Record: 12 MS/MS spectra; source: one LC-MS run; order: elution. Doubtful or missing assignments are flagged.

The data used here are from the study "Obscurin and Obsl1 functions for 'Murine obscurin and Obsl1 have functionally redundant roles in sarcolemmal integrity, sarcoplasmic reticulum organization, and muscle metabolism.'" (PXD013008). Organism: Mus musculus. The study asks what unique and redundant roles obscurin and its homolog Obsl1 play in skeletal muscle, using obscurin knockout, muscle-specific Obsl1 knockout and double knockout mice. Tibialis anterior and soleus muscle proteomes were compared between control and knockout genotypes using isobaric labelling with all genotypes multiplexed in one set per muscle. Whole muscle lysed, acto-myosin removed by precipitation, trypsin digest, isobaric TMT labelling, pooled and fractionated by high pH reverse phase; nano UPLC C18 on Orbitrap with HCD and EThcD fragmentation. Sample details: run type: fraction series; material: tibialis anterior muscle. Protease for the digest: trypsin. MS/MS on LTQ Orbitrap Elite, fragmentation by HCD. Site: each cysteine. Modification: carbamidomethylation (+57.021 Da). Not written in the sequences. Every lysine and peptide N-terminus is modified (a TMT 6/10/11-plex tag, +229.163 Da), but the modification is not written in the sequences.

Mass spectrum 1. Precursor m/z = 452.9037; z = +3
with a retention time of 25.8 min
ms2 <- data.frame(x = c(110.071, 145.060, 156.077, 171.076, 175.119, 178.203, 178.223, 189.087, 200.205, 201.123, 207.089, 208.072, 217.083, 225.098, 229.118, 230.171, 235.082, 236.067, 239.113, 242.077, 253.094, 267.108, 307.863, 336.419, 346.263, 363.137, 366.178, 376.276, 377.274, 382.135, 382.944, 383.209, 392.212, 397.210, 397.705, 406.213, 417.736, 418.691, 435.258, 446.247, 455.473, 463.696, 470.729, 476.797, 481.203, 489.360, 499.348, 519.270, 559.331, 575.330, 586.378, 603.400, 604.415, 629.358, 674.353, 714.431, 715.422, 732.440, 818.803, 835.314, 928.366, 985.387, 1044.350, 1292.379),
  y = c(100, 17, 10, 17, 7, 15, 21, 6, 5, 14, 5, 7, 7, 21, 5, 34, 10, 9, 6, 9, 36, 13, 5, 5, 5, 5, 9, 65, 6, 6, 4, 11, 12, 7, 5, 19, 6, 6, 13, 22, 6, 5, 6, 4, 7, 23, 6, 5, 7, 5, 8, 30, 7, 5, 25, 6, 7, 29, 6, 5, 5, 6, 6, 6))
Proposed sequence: unidentified

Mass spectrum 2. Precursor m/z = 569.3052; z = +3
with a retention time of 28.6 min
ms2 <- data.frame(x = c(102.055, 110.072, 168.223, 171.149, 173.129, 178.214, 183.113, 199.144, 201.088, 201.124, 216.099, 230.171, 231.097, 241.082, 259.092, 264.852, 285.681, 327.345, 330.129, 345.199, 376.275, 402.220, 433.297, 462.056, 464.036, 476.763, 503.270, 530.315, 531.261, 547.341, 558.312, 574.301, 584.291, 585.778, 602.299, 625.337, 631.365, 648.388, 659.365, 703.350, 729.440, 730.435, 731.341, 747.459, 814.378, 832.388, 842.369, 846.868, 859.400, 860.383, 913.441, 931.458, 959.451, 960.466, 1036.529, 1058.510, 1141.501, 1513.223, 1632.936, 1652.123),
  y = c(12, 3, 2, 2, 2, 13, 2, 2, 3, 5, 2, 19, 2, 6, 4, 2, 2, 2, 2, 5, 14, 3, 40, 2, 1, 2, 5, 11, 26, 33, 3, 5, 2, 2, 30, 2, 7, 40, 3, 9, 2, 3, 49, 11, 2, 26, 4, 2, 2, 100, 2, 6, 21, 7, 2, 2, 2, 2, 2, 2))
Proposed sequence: DGEAEEVVTNGK - high
Mods: only the fixed ones
Molecular formula: C66[13C]8H122N16[15N]2O27
Protein match: Protein-arginine deiminase type-2 (Padi2, Q08642)
Location: 63-74
Matched peaks: {"imm(E)": 102.055, "internal VV-CO": 171.149, "internal VT-CO": 173.129, "internal VT-H2O": 183.113, "internal VV": 199.144, "internal EA": 201.088, "internal VT": 201.124, "internal TN": 216.099, "tag ion": 230.171, "internal EE-CO": 231.097, "internal EE-H2O": 241.082, "internal EE": 259.092, "internal EAE": 330.129, "b1": 345.199, "y1": 376.275, "b2": 402.220, "y2": 433.297, "a3": 503.270, "y3-NH3": 530.315, "b3": 531.261, "y3": 547.341, "a4": 574.301, "b4-H2O": 584.291, "b4": 602.299, "y4-NH3": 631.365, "y4": 648.388, "a5": 703.350, "y5-H2O": 729.440, "y5-NH3": 730.435, "b5": 731.341, "y5": 747.459, "a6": 832.388, "b6-H2O": 842.369, "b6": 860.383, "a7": 931.458, "b7": 959.451, "b8": 1058.510}

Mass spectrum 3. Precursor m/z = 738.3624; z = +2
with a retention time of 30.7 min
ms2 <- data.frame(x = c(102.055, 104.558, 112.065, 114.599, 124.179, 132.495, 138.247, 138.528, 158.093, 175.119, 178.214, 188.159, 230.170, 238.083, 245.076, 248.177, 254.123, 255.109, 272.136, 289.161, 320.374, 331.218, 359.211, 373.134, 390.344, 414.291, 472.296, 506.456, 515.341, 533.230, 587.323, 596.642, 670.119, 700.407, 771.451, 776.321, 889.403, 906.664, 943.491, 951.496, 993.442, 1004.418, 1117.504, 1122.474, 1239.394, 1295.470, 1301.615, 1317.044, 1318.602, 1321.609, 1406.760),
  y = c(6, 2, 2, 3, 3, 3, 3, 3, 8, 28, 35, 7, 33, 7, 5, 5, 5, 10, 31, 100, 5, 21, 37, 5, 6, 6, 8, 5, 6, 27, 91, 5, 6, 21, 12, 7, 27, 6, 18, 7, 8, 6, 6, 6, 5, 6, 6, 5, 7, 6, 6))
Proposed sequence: ELDIAGDEDNR - high
Mods: only the fixed ones
Molecular formula: C57[13C]4H99N16[15N]O25
Protein match: SH3 domain-binding glutamic acid-rich protein (Sh3bgr, Q9WUZ7)
Location: 36-46
Matched peaks: {"imm(E)": 102.055, "y1-NH3": 158.093, "y1": 175.119, "tag ion": 230.170, "internal DE": 245.076, "y2-NH3": 272.136, "y2": 289.161, "a1": 331.218, "b1": 359.211, "internal AGDE": 373.134, "b2": 472.296, "y4": 533.230, "b3": 587.323, "b4": 700.407, "b5": 771.451, "y7": 776.321, "y8": 889.403, "b7": 943.491, "y9": 1004.418, "y10": 1117.504, "b10": 1301.615}

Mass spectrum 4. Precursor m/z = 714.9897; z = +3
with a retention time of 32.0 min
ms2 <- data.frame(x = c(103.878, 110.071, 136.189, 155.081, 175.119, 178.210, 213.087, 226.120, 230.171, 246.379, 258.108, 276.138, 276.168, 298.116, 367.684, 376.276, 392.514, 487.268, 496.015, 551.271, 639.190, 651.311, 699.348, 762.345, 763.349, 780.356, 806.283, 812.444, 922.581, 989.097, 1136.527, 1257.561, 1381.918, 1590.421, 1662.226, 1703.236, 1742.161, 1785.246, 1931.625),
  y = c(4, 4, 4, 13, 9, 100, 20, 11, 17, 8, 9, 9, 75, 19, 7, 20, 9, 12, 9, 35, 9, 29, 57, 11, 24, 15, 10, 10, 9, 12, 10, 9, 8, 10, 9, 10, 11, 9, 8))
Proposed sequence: SSM[+15.9949]PDLPGAM[+15.9949]DEPYDTR - fairly high
Mods: oxidation on M3 and oxidation on M10
Molecular formula: C86[13C]4H140N21[15N]O34S2
Protein match: Kynurenine--oxoglutarate transaminase 1 (Kyat1, Q8BTY1)
Location: 349-365
Matched peaks: {"y1": 175.119, "internal PGA": 226.120, "tag ion": 230.171, "y2": 276.168, "b3": 551.271, "y5": 651.311, "b5-CH4SO": 699.348, "y6-H2O": 762.345, "b5": 763.349, "y6": 780.356}

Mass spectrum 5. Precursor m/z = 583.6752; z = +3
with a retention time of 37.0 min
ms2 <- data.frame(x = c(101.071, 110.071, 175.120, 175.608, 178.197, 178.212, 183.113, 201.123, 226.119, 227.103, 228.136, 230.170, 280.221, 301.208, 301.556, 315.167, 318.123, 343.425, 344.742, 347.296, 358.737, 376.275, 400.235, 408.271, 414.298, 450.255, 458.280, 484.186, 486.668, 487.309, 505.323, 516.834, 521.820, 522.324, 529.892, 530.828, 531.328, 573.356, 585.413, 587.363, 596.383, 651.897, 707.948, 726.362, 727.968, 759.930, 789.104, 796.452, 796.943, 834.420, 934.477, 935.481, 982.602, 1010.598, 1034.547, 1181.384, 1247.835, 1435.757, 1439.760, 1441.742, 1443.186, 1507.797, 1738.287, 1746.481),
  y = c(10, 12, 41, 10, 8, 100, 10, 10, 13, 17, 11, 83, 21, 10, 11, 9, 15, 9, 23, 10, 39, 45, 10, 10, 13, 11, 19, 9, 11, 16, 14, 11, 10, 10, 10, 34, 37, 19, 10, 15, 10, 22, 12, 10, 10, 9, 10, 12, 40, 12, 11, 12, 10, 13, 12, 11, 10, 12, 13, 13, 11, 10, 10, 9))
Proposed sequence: KEVTGSIQLCR - high
Mods: only the fixed ones
Molecular formula: C69[13C]8H135N19[15N]2O22S
Protein match: Sarcoplasmic/endoplasmic reticulum calcium ATPase 1 (Atp2a1, Q8R429)
Location: 605-615
Matched peaks: {"imm(Q)": 101.071, "y1": 175.120, "tag ion": 230.170, "y2-NH3": 318.123, "b2++": 358.737, "b3++": 408.271, "b5++": 487.309, "b6-H2O++": 521.820, "b6-H2O++ iso1": 522.324, "b6++": 530.828, "b6++ iso1": 531.328, "b7++": 587.363, "b9++": 707.948, "y8": 934.477, "y8 iso1": 935.481}

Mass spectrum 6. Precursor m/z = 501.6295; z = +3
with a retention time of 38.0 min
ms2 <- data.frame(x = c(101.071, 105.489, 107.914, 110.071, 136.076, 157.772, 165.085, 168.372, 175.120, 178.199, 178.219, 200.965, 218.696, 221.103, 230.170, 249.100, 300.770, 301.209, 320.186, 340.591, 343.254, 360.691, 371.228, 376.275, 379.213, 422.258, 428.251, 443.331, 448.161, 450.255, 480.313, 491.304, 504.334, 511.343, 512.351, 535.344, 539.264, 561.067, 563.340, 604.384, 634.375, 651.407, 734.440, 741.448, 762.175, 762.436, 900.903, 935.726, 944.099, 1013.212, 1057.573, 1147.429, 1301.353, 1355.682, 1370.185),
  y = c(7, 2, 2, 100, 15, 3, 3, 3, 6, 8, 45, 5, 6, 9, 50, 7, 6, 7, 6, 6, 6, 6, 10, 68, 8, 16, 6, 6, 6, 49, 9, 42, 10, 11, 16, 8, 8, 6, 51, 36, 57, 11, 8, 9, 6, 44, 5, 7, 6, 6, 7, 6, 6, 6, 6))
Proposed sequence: GYIAQHLDK - high
Mods: only the fixed ones
Molecular formula: C63[13C]8H113N15[15N]2O18
Protein match: Arginine-hydroxylase NDUFAF5, mitochondrial (Ndufaf5, A2APY7)
Location: 101-109
Matched peaks: {"imm(Q)": 101.071, "imm(H)": 110.071, "imm(Y)": 136.076, "tag ion": 230.170, "y4++": 371.228, "y1": 376.275, "a2": 422.258, "b2": 450.255, "y2": 491.304, "a3": 535.344, "b3": 563.340, "y3": 604.384, "b4": 634.375, "a5": 734.440, "y4": 741.448, "b5": 762.436}

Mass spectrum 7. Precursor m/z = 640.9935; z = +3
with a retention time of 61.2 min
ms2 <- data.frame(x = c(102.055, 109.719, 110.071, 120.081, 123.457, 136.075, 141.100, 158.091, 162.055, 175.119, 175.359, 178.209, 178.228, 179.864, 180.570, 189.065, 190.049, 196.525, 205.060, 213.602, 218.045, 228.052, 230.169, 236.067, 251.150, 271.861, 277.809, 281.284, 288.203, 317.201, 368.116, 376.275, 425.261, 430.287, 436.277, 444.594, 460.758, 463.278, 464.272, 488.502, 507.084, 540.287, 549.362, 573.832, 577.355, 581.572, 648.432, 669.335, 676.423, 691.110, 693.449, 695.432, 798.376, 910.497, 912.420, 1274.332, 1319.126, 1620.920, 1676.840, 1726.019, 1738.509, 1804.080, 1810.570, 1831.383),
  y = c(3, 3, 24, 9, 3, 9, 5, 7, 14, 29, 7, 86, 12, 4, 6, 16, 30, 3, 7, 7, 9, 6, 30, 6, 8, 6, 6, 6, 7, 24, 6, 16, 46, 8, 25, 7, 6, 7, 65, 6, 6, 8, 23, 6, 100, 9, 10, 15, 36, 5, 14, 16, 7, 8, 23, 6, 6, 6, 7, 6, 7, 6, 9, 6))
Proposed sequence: unknown

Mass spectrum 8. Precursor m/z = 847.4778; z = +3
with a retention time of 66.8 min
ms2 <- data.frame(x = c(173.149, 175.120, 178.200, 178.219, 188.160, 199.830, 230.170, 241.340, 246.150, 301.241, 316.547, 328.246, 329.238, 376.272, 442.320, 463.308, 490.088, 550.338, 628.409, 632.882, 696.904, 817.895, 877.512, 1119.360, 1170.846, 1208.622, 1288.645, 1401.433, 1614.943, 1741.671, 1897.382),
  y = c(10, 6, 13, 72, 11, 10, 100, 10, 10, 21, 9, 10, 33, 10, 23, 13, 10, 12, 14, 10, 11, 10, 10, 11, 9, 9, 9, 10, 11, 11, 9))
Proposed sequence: VLWYKDEVEIQESSK - fairly high
Mods: only the fixed ones
Molecular formula: C108[13C]12H189N22[15N]3O34
Protein match: Titin (Ttn, A2ASS6)
Location: 8225-8239
Matched peaks: {"tag ion": 230.170, "a1": 301.241, "b1": 329.238, "y1": 376.272, "b2": 442.320, "y2": 463.308, "y3": 550.338, "b3": 628.409, "b7++": 696.904}

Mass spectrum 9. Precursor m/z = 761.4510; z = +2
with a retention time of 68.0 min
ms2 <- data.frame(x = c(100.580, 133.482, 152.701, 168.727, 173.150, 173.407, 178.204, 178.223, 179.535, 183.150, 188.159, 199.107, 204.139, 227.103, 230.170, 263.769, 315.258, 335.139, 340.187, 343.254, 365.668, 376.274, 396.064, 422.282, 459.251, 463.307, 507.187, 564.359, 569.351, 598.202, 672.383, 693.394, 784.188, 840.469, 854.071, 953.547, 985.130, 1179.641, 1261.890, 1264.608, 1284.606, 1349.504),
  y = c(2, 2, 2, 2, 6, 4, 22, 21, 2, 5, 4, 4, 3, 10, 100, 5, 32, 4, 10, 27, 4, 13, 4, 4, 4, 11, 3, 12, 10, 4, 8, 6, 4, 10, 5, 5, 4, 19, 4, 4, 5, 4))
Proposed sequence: LPELFETSK - high
Mods: only the fixed ones
Molecular formula: C65[13C]8H118N12[15N]2O20
Protein match: Immunoglobulin-binding protein 1 (Igbp1, Q61249)
Location: 13-21
Matched peaks: {"tag ion": 230.170, "a1": 315.258, "internal PEL": 340.187, "b1": 343.254, "y1": 376.274, "y2": 463.307, "y3": 564.359, "b3": 569.351, "y4": 693.394, "y5": 840.469, "y6": 953.547, "y8": 1179.641}

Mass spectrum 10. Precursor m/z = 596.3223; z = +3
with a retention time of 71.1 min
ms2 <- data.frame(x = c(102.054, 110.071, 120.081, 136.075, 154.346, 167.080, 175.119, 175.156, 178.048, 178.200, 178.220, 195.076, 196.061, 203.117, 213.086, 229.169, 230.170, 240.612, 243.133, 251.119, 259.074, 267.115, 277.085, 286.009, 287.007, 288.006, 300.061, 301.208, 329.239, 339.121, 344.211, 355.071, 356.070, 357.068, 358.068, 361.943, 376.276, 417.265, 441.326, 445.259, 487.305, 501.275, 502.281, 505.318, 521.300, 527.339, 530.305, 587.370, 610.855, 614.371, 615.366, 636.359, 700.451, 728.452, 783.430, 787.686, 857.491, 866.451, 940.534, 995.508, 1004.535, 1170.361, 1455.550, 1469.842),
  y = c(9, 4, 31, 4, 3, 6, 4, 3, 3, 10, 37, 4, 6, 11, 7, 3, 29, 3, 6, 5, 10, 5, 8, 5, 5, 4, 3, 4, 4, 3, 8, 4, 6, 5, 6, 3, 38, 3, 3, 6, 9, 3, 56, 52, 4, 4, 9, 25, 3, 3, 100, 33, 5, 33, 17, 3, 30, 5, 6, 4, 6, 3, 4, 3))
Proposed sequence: NTGIIEM[+15.9949]FMEK - high
Mods: oxidation on M7
Molecular formula: C73[13C]8H133N15[15N]2O23S2
Protein match: Myomesin-1 (Myom1, Q62234)
Location: 1279-1289
Matched peaks: {"imm(E)": 102.054, "imm(F)": 120.081, "tag ion": 230.170, "internal IE": 243.133, "internal EM[+15.9949]-H2O": 259.074, "internal EM[+15.9949]": 277.085, "b1": 344.211, "y1": 376.276, "a2": 417.265, "b2": 445.259, "y2-H2O": 487.305, "b3": 502.281, "y2": 505.318, "a4": 587.370, "b4": 615.366, "y3": 636.359, "a5": 700.451, "b5": 728.452, "y4": 783.430, "b6": 857.491, "b7-CH4SO": 940.534, "y6-CH4SO": 995.508, "b7": 1004.535}

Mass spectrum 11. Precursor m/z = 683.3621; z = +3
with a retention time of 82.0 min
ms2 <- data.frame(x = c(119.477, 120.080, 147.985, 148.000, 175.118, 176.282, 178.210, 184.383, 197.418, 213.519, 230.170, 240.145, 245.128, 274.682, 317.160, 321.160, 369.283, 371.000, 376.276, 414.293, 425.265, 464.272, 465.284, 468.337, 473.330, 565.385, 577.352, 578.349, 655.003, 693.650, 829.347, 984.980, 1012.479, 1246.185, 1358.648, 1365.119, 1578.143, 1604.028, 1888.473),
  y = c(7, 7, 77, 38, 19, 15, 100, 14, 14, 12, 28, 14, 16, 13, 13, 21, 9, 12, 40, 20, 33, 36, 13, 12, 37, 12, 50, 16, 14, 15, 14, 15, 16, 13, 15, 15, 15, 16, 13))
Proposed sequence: no confident match

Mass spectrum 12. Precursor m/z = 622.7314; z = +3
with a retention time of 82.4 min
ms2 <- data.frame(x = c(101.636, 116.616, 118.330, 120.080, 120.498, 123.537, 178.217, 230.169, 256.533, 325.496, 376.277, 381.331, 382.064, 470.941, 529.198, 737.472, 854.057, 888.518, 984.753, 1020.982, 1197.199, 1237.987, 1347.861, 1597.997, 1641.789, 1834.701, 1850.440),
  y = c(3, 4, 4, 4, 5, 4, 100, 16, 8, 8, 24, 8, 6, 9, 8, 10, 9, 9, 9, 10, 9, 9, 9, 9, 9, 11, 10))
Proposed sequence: no peptide assigned